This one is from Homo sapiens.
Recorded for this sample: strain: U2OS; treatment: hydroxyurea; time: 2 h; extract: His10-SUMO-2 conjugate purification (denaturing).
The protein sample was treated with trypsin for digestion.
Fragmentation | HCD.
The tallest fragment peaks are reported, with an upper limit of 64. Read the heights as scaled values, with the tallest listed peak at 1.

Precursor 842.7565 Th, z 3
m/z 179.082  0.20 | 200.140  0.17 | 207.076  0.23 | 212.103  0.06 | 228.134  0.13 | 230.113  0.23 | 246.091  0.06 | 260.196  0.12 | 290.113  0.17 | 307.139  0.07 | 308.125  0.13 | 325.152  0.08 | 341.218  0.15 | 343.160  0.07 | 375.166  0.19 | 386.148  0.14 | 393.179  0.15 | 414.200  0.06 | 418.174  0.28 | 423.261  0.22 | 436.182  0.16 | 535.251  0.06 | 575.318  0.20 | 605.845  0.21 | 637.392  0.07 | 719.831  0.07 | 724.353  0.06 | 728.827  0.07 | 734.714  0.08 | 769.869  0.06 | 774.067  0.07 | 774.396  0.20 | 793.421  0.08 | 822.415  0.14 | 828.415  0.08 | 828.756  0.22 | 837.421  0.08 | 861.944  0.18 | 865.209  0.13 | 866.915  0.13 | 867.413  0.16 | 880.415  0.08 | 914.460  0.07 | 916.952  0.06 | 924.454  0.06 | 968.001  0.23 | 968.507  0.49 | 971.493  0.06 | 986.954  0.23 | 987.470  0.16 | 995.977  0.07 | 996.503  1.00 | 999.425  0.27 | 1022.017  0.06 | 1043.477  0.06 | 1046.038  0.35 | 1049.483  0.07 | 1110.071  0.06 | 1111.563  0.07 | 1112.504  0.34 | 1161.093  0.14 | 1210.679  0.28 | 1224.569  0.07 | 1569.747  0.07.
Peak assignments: 260.196 -> y2 +IK, 423.261 -> y3 +Y, 637.392 -> y5 +TI, 968.507 -> y8 +AEM, 793.421 -> y13^2+, 861.944 -> y14^2+ +H, 968.001 -> y16^2+ +PD, 996.503 -> y17^2+ +G, 1046.038 -> y18^2+ +V, 1110.071 -> y19^2+ +Q, 774.067 -> y20^3+ +T, 207.076 -> b1 +[Carbamyl]-Y, 308.125 -> b2 +T, 436.182 -> b3 +Q, 535.251 -> b4 +V, 290.113 -> b2-18, 418.174 -> b3-18, 986.954 -> b17-18^2+, 179.082 -> a1, 200.140 -> internal-QV-28, 212.103 -> internal-TQ-18, 228.134 -> internal-QV, 230.113 -> internal-TQ
Top candidate: [Carbamyl]-YTQVGPDHNRSFIAEMTIYIK (0.99)
PTMs: carbamylation on the N-terminus
Formula: C113H172N30O34S
Theoretical neutral mass: 2525.2373 Da
Bonds covered: 11 of 20
Protein match: ATP-dependent RNA helicase A (DHX9, Q08211)
Protein positions: 200-220
Neutral mass: 2525.248 Da
Residues whose order the peaks leave open: P6-D7, N9-I13, A14-M16, T17-I18, I20-K21